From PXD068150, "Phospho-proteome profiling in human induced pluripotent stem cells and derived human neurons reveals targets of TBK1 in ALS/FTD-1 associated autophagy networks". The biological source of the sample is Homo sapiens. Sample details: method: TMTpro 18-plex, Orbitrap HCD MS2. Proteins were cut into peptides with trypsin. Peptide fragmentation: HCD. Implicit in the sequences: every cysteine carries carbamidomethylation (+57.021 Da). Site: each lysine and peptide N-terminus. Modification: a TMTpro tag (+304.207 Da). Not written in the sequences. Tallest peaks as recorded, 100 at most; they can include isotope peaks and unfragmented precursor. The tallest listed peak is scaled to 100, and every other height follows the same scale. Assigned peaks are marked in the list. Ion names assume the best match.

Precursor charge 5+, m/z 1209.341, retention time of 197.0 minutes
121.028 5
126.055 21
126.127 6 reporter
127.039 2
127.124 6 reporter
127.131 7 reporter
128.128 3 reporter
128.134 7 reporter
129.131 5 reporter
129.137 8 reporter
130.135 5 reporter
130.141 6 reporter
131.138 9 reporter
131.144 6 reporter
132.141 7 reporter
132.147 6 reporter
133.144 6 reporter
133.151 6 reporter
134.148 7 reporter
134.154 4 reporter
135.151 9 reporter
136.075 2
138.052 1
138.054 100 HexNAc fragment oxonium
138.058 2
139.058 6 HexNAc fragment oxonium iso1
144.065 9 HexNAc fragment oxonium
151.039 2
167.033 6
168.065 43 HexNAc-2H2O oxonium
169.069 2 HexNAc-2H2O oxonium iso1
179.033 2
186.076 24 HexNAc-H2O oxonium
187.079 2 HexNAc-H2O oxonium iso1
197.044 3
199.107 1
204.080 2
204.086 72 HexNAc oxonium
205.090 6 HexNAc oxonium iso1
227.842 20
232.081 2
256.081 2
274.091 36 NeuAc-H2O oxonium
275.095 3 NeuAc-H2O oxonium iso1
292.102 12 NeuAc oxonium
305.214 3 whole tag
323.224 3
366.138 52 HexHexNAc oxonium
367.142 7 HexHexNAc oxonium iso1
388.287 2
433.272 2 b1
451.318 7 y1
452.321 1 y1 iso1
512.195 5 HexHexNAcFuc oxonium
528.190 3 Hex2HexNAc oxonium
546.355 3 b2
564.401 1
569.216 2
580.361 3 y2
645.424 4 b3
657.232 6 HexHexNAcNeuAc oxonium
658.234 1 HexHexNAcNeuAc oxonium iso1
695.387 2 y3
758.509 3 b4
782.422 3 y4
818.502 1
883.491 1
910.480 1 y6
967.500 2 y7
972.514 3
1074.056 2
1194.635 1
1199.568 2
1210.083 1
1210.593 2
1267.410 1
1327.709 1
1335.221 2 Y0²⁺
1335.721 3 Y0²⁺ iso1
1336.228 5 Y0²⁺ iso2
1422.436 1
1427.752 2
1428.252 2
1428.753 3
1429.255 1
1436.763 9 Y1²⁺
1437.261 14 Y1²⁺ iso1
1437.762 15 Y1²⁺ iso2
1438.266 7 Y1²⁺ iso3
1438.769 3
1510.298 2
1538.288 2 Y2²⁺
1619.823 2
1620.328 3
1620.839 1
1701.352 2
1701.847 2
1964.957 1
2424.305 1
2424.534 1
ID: QLVLN[Glycan:HexNAc6Hex7Fuc1NeuAc3]LTGNTLCAGGASDEK picked at isotope +1
Chance of being right: 90%
Alternative assignments: nothing close
Mods: an N-glycan of composition HexNAc6Hex7Fuc1NeuAc3 on N5 | Molecular formula: C230[13C]14H404N36[15N]4O131S | Calculated monoisotopic mass: 6040.6253 Da | Matched intensity: 83% | Bonds covered: 10 of 19 | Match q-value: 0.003 | From protein: Podocalyxin (PODXL, O00592) | Organism: Homo sapiens | Measured neutral mass: 6041.669 Da (M+1 peak)